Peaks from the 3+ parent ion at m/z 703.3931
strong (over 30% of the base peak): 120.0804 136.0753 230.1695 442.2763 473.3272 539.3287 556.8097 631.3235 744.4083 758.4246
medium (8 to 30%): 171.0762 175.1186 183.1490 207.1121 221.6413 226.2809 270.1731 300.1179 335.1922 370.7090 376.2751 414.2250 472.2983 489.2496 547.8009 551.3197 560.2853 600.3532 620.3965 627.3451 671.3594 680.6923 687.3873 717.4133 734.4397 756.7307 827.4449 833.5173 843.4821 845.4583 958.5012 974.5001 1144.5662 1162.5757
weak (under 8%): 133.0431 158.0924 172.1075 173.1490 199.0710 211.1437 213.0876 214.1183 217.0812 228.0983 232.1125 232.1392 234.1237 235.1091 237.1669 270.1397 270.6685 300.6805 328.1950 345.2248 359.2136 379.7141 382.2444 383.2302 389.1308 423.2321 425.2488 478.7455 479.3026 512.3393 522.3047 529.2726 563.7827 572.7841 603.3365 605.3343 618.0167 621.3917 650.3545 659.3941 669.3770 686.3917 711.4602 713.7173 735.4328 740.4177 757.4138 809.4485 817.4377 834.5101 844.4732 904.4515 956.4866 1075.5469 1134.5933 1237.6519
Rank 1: [TMT6plex]-ELQSASETSLVNFPK[TMT6plex]
Chance of being right: 99%
Also possible: none
Modified residues: a TMT 6/10/11-plex tag on the N-terminus and a TMT 6/10/11-plex tag on K15
Mass error: +0.4 ppm
Explained intensity: 36%
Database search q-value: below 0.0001
Source protein: Chromodomain-helicase-DNA-binding protein 9 (CHD9, Q3L8U1)
Location: 2388-2402
Species: Homo sapiens
Peak identities:
120.0804 imm(F)
230.1695 tag ion
237.1669 y2 2+
359.2136 b1
376.2751 y1
472.2983 b2
473.3272 y2
600.3532 b3
620.3965 y3
659.3941 a4
669.3770 b4-H2O
687.3873 b4
717.4133 y4-NH3
734.4397 y4
740.4177 b5-H2O
758.4246 b5
827.4449 b6-H2O
833.5173 y5
845.4583 b6
956.4866 b7-H2O
974.5001 b7
1075.5469 b8
1144.5662 b9-H2O
1162.5757 b9

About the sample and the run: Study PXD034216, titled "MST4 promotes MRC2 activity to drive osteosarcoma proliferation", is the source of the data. Material from Homo sapiens was analysed. Cell pellets lysed in SDT buffer, FASP trypsin digestion, TMT 6-plex labelling, high-pH reverse-phase fractionation, nanoLC C18 separation, Orbitrap data-dependent top10 HCD acquisition in positive mode. Sample details: strain: SaOS-2; material: osteosarcoma cells; tmt mix: MST4 overexpression and empty vector control, three replicates each. The protein sample was treated with trypsin for digestion. Spectra were acquired by HCD fragmentation; the instrument was Orbitrap Fusion.